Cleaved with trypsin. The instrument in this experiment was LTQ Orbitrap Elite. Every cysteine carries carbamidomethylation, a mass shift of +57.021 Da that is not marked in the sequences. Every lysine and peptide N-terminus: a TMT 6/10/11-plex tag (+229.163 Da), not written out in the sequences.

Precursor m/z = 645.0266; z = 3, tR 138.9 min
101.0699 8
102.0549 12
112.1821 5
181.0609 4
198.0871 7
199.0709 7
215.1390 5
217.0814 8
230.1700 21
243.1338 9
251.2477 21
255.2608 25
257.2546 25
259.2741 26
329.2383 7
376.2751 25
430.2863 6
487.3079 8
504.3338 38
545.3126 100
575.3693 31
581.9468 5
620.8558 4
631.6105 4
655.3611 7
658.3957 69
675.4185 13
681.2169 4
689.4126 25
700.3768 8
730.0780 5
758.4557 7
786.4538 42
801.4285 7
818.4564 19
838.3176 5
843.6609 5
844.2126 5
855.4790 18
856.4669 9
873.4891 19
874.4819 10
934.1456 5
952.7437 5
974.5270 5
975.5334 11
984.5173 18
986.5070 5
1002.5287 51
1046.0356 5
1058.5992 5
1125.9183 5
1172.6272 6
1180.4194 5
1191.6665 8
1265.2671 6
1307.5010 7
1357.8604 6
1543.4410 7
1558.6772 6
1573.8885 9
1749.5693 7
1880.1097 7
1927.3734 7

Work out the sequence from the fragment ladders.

The precursor ion (m/z 645.0266, charge 3+) has a neutral mass of 1932.058 Da.

Take water plus a proton (19.018) as the start and read the y series from the C-terminus:
y1 376.2751: +357.2573 = K(+229.16)
y2 504.3338: +128.0587 = Q
y3 575.3693: +71.0355 = A
y4 689.4126: +114.0433 = N
y5 818.4564: +129.0438 = E
The gap from the last y ion to the whole peptide (MH+) is 1114.61, which corresponds to a gap that this step does not resolve

b ions, from the N-terminus, starting at a proton (1.007):
b1 329.2383: +328.2310 = V with the terminal +229.16
b2 430.2863: +101.0480 = T
b3 545.3126: +115.0263 = D
b4 658.3957: +113.0831 = L/I
b5 786.4538: +128.0581 = Q
b6 873.4891: +87.0353 = S
b7 1002.5287: +129.0396 = E

Joining the ladders at b 1002.5287 and y 818.4564: 113.09 = L/I

The sequence assigned to this spectrum is VTDLQSELENAQK, and its computed mass is 1932.057 Da. The steps do not tell L from I, so the letters chosen there are not shown by the ladders.

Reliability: 99%
Annotation: imm(Q) at 101.0699, imm(E) at 102.0549, int TD-H2O at 199.0709, int EL-CO at 215.1390, int TD at 217.0814, tag ion at 230.1700, int EL at 243.1338, b1 at 329.2383, y1 at 376.2751, b2 at 430.2863, y2-NH3 at 487.3079, y2 at 504.3338, b3 at 545.3126, y3 at 575.3693, b4 at 658.3957, y4 at 689.4126, a5 at 758.4557, b5 at 786.4538, y5-NH3 at 801.4285, y5 at 818.4564, b6-H2O at 855.4790, b6-NH3 at 856.4669, b6 at 873.4891, b7-H2O at 984.5173, b7 at 1002.5287